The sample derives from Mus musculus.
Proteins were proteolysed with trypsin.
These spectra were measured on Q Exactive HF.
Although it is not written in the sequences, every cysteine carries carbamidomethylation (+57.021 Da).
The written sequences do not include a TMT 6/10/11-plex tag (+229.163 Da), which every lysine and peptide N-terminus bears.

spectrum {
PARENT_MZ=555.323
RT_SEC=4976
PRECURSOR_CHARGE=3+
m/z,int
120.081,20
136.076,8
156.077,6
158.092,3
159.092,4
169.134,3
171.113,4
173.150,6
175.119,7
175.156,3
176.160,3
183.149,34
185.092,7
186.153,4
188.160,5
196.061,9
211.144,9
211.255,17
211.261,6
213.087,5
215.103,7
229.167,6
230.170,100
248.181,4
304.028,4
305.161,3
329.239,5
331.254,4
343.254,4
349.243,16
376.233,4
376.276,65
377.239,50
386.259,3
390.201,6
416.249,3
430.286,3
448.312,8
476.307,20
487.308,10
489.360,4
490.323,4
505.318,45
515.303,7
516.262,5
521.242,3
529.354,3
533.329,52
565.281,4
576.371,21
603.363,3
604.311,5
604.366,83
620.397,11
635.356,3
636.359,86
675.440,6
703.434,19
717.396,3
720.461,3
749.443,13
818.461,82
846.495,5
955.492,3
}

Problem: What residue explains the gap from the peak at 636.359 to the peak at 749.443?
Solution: Difference 113.084, in line with leucine or isoleucine (L/I) (residue mass 113.084).

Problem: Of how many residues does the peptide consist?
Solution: The peptide has 11 residues.

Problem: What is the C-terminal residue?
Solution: That is lysine (K).

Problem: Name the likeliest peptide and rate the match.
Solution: FVGAVDPIMEK
Reliability: 99%

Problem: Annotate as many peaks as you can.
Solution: y1 = 376.276 | y2 = 505.318 | y3 = 636.359 | y4 = 749.443 | y5 = 846.495 | b1 = 377.239 | b2 = 476.307 | b3 = 533.329 | b4 = 604.366 | b5 = 703.434 | b6 = 818.461 | y2-H2O = 487.308 | y10-H2O 2+ = 635.356 | a1 = 349.243 | a2 = 448.312 | a4 = 576.371 | a5 = 675.440 | internal AV = 171.113 | internal PI-CO = 183.149 | internal DP-CO = 185.092 | internal PI = 211.144 | internal DP = 213.087 | internal VD = 215.103 | immonium F = 120.081 | intact tag = 230.170

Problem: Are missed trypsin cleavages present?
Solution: No missed sites.

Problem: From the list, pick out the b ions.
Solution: b1, b2, b3, b4, b5 and b6.

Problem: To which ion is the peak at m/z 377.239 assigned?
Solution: m/z 377.239 is assigned as b1, that is, the first residue (F), charge 1+.

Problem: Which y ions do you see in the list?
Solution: y1, y2, y3, y4 and y5.